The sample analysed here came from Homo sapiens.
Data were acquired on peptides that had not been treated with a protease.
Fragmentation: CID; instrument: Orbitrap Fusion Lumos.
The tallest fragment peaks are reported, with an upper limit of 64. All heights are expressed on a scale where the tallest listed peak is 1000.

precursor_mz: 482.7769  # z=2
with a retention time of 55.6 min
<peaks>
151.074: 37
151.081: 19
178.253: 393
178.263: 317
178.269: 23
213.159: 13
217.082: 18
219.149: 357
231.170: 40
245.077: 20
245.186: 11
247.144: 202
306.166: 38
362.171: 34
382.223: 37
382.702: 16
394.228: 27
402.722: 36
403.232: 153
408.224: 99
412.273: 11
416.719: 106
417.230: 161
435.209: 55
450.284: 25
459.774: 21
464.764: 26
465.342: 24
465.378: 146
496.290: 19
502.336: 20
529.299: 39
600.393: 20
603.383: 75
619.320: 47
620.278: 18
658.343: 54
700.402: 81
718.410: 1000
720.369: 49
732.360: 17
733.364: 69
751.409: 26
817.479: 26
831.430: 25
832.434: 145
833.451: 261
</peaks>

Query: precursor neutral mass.
The expression (m/z − 1.00728) × 2 evaluates to 963.539 Da.

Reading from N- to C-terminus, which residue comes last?
Leucine or isoleucine, L/I.

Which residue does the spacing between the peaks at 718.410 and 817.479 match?
Gap: 99.069 | Match: valine (V) | Residue mass: 99.068

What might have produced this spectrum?
FVDTRTLL (prob. 0.99)

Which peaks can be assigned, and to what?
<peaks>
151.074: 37 ?
151.081: 19 ?
178.253: 393 ?
178.263: 317 ?
178.269: 23 ?
213.159: 13 ?
217.082: 18 DT internal
219.149: 357 a2
231.170: 40 ?
245.077: 20 ?
245.186: 11 y2
247.144: 202 b2
306.166: 38 ?
362.171: 34 b3
382.223: 37 ?
382.702: 16 ?
394.228: 27 ?
402.722: 36 ?
403.232: 153 ?
408.224: 99 b7-H2O^2
412.273: 11 ?
416.719: 106 ?
417.230: 161 b7^2
435.209: 55 ?
450.284: 25 ?
459.774: 21 ?
464.764: 26 ?
465.342: 24 ?
465.378: 146 ?
496.290: 19 ?
502.336: 20 y4
529.299: 39 ?
600.393: 20 ?
603.383: 75 y5
619.320: 47 b5
620.278: 18 ?
658.343: 54 ?
700.402: 81 y6-H2O
718.410: 1000 y6
720.369: 49 b6
732.360: 17 ?
733.364: 69 ?
751.409: 26 ?
817.479: 26 y7
831.430: 25 ?
832.434: 145 ?
833.451: 261 b7
</peaks>

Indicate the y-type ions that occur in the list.
y2, y4, y5, y6 and y7.

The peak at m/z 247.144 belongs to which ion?
What appears at m/z 247.144 is b2, namely the first 2 residues (FV), charge 1+.

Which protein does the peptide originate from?
Collagen alpha-2(I) chain (COL1A2, P08123), residues 4 to 11.